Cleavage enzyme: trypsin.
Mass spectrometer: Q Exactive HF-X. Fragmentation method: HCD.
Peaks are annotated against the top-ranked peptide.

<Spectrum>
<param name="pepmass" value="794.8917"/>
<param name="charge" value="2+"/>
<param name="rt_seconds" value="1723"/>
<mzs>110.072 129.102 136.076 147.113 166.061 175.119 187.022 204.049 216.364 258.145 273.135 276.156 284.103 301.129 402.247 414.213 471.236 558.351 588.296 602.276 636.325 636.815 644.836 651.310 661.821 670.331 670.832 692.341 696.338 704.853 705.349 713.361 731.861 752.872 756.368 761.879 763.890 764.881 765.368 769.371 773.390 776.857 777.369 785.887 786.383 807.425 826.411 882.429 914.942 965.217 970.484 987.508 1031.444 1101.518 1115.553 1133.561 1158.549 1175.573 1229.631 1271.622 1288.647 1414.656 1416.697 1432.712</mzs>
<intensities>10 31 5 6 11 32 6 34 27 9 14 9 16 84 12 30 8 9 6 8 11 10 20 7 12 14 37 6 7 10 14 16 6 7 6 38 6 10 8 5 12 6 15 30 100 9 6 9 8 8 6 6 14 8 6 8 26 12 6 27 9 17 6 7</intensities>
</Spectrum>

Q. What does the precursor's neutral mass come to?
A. From (m/z − 1.00728) × 2 we get 1587.769 Da.

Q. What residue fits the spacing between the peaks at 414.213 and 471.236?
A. Peak-to-peak difference 57.023; matches glycine (G), residue mass 57.021.

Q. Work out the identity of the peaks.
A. y1 +R (175.12) | y3 +IN (402.25) | y4 +R (558.35) | y7 +YHE (987.51) | y9 +GM (1175.57) | y9²⁺ (588.30) | y10 +L (1288.65) | y10²⁺ (644.84) | y11²⁺ +H (713.36) | b2 +YH (301.13) | b3 +L (414.21) | b4 +G (471.24) | b5 +M (602.28) | b8 +YHE (1031.44) | b11 +RIN (1414.66) | y6-NH3 (807.43) | y7-NH3 (970.48) | y8-NH3 (1101.52) | y9-NH3 (1158.55) | y10-NH3 (1271.62) | y10-NH3²⁺ (636.33) | y11-NH3²⁺ (704.85) | a2 (273.14) | parent-H2O²⁺ (785.89) | parent-NH3²⁺ (786.38) | Imm-H (110.07) | Imm-Y (136.08) | y11-NH3²⁺ iso1 (705.35)

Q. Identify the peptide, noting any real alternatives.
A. YHLGMYHERINR - near certain

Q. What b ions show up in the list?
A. b2, b3, b4, b5, b8 and b11.

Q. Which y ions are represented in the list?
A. y1, y3, y4, y7, y9, y10 and y11.

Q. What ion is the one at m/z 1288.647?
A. The identity of the m/z 1288.647 peak is y10: the last 10 residues (LGMYHERINR), charge 1+.

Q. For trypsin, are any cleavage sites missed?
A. 1; cleavage was missed after R9.